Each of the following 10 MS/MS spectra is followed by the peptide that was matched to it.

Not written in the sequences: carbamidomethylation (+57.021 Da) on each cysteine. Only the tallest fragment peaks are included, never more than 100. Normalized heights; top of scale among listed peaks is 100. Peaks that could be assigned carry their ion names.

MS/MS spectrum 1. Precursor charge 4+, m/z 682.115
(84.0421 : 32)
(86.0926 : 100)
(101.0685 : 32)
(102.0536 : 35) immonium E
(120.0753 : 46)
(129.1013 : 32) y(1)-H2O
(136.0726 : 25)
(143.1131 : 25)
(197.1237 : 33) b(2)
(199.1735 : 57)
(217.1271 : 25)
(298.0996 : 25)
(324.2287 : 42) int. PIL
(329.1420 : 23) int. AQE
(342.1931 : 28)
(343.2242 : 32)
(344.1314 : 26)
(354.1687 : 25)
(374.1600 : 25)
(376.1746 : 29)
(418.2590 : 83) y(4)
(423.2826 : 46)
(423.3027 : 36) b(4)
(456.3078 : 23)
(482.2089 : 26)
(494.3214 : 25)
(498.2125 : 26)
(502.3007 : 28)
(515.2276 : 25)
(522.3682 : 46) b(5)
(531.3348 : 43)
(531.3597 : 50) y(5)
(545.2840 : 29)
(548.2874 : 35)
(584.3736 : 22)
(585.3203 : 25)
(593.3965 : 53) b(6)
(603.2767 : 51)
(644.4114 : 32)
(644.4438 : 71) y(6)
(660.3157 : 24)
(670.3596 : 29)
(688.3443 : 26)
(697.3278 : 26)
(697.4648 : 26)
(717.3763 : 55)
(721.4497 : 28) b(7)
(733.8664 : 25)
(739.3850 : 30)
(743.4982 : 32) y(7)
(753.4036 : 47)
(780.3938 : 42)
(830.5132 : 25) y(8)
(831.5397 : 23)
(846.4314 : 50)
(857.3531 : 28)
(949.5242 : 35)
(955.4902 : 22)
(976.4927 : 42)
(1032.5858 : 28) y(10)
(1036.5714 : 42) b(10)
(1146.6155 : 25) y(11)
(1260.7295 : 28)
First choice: VPILVAQEGESSQQLNDSSVIISALK
Reliability: good
Calculated mass: 2724.4545 Da
Explained intensity: 31%

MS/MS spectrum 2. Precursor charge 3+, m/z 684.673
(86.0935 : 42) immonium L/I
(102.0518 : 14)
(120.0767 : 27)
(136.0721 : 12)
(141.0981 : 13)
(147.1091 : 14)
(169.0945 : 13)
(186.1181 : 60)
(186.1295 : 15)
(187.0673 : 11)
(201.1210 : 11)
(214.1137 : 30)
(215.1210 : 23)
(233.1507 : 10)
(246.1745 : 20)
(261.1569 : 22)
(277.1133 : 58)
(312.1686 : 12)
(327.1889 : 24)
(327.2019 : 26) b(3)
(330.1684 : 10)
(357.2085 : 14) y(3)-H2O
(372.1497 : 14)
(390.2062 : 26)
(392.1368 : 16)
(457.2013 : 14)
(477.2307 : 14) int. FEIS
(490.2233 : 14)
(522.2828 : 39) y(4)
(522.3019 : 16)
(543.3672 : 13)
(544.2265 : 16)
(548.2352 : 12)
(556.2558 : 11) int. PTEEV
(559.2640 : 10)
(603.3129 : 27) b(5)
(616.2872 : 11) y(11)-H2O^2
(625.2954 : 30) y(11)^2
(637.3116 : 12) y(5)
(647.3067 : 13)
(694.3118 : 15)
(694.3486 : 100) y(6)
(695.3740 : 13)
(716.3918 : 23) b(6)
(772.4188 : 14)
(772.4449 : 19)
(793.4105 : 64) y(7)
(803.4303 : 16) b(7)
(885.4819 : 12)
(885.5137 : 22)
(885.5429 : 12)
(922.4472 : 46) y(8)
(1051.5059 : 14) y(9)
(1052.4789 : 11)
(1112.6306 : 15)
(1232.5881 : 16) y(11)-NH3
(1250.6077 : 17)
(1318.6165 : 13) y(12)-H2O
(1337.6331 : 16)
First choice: NVIFEISPTEEVGDFEVK
Reliability: firm
Calculated mass: 2051.0099 Da
Explained intensity: 42%

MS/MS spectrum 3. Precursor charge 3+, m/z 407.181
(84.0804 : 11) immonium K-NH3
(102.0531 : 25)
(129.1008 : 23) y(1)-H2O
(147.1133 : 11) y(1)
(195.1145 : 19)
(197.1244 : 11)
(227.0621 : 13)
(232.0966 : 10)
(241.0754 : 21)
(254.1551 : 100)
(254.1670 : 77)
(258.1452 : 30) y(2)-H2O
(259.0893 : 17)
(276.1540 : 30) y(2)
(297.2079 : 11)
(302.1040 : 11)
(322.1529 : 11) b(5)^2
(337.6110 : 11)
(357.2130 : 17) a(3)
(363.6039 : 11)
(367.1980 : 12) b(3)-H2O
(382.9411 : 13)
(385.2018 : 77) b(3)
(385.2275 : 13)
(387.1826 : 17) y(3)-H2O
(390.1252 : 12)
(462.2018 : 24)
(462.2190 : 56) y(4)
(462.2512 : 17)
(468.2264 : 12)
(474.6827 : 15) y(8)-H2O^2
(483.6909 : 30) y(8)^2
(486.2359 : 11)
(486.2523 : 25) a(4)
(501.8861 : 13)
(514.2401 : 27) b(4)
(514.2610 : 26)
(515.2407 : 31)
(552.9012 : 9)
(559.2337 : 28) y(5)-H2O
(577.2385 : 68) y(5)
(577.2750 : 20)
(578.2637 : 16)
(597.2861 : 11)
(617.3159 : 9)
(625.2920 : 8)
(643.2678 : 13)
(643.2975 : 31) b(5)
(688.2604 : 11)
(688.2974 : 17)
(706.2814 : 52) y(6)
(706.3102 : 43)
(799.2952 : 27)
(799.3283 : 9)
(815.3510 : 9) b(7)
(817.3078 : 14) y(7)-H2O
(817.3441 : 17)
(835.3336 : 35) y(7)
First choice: RPMEEDGEEK
Reliability: firm
Calculated mass: 1218.5187 Da
Explained intensity: 47%

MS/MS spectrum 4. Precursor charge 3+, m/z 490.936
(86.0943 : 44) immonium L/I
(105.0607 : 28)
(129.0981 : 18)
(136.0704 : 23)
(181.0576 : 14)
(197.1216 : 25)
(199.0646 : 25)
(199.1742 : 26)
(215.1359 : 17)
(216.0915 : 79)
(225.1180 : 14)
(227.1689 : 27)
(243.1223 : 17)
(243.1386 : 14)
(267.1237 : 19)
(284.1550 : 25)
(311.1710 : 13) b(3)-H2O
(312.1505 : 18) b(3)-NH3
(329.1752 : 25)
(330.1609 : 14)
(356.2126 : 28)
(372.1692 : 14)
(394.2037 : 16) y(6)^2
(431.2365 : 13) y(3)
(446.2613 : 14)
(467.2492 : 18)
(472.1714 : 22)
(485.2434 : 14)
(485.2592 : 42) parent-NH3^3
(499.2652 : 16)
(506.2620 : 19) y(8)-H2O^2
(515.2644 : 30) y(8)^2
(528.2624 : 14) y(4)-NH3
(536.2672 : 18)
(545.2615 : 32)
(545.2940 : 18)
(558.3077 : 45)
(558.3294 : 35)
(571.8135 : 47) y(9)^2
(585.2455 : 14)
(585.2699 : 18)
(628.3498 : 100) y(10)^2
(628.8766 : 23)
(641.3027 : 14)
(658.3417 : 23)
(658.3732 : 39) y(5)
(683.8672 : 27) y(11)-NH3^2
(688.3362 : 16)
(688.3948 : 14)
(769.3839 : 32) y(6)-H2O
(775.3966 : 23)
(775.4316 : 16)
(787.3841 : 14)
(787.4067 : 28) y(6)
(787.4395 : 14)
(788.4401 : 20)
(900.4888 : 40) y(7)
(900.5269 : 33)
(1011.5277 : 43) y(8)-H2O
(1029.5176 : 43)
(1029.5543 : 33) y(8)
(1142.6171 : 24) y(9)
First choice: SQILELELNFHK
Reliability: firm
Calculated mass: 1469.7878 Da
Explained intensity: 39%

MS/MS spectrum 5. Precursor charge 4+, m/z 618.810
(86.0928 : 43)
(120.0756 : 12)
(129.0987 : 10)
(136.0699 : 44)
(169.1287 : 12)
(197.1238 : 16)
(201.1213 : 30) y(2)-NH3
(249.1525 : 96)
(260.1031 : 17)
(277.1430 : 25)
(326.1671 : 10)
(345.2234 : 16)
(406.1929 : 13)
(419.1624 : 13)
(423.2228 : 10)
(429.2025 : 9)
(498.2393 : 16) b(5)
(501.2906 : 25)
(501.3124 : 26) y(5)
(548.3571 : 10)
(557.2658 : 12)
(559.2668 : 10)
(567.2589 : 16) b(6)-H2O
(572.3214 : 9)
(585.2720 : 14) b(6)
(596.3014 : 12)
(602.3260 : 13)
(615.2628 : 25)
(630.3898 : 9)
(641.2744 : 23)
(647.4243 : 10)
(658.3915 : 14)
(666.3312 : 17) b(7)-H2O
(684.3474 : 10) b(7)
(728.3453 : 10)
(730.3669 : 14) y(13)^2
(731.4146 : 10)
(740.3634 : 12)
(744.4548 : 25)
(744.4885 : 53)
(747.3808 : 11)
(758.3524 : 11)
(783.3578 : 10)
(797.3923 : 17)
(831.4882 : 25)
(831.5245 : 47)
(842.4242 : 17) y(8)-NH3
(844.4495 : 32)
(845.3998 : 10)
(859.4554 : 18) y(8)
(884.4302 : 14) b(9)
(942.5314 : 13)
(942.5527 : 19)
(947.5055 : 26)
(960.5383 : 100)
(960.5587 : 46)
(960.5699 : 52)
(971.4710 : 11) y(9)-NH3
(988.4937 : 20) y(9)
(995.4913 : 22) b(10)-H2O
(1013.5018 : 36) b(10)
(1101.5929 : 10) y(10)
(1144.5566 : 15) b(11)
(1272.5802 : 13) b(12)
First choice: SSVSHSVLSEMQVIEQETPVSAK
Reliability: good
Calculated mass: 2471.2214 Da
Explained intensity: 23%

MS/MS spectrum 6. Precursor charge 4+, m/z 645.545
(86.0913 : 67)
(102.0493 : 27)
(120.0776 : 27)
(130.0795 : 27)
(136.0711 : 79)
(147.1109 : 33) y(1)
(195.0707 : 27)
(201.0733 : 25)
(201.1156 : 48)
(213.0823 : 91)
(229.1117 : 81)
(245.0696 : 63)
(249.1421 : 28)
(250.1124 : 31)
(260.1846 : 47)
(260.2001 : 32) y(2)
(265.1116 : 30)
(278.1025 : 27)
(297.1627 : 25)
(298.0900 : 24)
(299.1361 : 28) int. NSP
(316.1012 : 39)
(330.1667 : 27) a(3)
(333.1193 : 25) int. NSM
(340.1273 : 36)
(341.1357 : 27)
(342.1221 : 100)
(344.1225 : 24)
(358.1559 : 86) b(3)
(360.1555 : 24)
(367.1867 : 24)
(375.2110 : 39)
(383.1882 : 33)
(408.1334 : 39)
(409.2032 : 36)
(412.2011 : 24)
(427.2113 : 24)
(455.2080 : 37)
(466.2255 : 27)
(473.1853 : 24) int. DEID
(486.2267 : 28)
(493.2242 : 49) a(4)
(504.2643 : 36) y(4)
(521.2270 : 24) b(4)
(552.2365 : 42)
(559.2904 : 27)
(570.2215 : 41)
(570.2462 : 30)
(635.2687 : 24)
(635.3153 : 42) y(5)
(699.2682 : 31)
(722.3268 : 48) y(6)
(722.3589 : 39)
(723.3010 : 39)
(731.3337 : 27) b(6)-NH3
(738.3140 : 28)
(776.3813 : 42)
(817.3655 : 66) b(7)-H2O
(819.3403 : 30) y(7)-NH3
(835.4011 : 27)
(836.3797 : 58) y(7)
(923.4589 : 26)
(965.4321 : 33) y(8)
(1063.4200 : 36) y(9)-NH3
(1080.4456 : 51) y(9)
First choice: LDEYLNSPLPDEIDENSMEDIK
Reliability: good
Calculated mass: 2578.1632 Da
Explained intensity: 30%

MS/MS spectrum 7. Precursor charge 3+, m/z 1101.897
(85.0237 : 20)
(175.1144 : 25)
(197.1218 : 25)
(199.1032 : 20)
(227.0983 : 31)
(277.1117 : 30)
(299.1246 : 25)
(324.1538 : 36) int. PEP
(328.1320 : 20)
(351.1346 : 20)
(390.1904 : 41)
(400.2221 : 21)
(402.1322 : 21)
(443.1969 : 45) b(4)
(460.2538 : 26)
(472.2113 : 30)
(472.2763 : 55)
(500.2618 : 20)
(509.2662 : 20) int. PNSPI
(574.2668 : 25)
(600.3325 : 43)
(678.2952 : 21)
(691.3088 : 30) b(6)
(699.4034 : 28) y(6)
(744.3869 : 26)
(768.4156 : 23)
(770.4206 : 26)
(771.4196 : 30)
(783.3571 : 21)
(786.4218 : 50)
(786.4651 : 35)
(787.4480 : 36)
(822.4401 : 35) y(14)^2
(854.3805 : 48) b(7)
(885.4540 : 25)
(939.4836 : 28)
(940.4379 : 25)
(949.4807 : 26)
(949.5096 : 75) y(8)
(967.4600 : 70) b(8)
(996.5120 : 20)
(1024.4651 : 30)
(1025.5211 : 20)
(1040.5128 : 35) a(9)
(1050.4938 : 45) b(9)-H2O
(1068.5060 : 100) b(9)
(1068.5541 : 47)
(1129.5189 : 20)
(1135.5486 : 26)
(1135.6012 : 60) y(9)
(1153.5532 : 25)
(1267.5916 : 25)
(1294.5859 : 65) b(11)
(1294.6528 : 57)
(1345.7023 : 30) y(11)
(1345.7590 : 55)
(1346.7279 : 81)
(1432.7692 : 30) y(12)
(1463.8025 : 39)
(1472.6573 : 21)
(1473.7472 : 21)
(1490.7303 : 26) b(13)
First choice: GRNDTFYLTPEPVVAPNSPIWYSVQPISR
Reliability: good
Calculated mass: 3302.6724 Da
Explained intensity: 36%

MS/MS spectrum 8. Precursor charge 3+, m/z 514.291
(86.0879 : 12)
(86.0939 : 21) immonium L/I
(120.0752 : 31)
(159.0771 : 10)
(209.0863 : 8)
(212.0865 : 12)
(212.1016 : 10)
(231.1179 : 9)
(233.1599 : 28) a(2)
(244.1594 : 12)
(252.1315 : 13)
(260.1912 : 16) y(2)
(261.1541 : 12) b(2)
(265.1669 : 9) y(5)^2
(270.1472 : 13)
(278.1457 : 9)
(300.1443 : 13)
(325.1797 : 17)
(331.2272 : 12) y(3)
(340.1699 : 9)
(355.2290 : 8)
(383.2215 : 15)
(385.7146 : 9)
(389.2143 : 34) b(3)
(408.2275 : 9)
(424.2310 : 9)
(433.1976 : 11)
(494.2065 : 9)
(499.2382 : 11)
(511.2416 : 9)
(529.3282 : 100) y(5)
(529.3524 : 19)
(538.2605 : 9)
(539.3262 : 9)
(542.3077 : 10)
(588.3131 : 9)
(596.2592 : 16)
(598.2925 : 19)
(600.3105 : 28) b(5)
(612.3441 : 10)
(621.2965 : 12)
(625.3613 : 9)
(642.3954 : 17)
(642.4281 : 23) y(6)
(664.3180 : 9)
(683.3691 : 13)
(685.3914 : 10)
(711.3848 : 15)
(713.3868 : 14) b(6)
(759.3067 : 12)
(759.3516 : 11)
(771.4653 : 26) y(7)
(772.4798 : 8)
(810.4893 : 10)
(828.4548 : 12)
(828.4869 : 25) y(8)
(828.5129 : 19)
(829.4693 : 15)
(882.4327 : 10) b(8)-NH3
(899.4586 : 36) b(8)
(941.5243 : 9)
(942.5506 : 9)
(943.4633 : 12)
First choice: FIQPNIGELPTALK
Reliability: good
Calculated mass: 1539.8661 Da
Explained intensity: 41%

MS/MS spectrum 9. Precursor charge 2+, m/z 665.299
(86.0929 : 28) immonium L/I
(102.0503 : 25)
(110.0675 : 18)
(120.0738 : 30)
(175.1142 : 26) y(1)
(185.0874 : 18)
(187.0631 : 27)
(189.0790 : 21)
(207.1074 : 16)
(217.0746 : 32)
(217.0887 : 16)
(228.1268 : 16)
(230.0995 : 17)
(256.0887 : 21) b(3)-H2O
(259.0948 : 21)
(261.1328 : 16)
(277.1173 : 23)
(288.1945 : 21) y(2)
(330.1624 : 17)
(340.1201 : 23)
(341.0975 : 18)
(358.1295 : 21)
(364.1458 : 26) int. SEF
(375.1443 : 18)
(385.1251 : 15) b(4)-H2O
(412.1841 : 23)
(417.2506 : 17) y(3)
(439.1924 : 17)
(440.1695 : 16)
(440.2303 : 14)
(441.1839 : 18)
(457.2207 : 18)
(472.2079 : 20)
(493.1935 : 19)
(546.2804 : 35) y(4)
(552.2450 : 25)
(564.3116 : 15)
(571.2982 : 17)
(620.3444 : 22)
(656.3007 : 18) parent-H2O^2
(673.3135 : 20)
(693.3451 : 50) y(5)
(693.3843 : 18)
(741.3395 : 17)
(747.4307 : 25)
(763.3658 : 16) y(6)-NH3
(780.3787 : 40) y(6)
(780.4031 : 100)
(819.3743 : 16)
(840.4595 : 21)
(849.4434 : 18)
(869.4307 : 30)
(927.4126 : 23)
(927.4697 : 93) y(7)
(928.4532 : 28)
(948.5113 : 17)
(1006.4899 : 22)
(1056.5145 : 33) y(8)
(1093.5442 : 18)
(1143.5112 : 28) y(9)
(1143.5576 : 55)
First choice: GESEFSFEELR
Reliability: firm
Calculated mass: 1328.5885 Da
Explained intensity: 31%

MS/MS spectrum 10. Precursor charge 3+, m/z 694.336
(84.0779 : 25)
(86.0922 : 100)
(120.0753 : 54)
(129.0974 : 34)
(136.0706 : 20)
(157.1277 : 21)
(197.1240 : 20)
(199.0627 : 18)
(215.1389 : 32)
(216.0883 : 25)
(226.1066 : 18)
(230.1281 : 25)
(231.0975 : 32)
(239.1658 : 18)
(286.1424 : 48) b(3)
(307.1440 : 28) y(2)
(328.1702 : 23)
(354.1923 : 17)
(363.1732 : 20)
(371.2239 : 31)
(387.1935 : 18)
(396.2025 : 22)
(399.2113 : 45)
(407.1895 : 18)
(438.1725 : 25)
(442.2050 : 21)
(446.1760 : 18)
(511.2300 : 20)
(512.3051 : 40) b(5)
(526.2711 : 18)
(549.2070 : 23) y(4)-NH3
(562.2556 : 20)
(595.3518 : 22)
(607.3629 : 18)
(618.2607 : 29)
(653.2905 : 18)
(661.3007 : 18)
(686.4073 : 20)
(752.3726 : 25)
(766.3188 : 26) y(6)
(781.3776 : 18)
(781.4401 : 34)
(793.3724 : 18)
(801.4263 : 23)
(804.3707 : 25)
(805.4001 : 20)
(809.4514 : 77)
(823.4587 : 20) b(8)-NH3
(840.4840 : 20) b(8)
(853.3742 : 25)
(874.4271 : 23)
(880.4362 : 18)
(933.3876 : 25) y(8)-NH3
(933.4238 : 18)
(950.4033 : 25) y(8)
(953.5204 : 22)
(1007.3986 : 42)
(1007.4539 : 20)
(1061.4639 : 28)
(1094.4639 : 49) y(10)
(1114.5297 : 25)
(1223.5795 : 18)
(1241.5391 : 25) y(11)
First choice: LGDLLISQFSGPSAEQMCK
Reliability: good
Calculated mass: 2079.9969 Da
Explained intensity: 20%

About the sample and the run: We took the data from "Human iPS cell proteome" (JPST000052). organism=Homo sapiens. Proteins were cut into peptides with trypsin. Analysis was carried out on TripleTOF 5600.